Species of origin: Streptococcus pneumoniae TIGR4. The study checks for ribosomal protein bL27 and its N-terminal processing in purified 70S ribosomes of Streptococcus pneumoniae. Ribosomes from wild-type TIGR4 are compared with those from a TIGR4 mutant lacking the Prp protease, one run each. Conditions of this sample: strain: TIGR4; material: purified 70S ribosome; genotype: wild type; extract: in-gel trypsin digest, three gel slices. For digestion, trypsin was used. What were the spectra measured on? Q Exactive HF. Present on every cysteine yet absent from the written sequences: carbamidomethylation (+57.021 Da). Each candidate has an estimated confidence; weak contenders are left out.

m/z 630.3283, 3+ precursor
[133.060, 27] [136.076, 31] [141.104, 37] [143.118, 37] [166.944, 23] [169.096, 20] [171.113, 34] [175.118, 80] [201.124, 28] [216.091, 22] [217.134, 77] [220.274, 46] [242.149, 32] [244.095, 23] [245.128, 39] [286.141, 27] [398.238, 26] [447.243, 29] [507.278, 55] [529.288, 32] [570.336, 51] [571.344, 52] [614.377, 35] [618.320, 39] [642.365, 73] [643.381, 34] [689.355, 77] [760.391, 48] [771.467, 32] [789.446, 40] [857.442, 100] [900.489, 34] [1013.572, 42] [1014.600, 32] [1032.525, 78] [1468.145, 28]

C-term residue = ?
Arginine [R].

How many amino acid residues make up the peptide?
It contains 16 residues.

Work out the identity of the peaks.
175.118 is y1 +R; 618.320 is y5; 689.355 is y6 +A; 760.391 is y7 +A; 857.442 is y8 +P; 529.288 is b4; 789.446 is b6 +IF; 1032.525 is b8 +QD

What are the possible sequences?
{"RIQMIFQDPAASLNER": "secure"}

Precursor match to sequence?
Referenced to the computed m/z of 630.3281, the error is +0.3 ppm.

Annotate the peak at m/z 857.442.
m/z 857.442 is due to y8, that is, the last 8 residues (PAASLNER), charge 1+.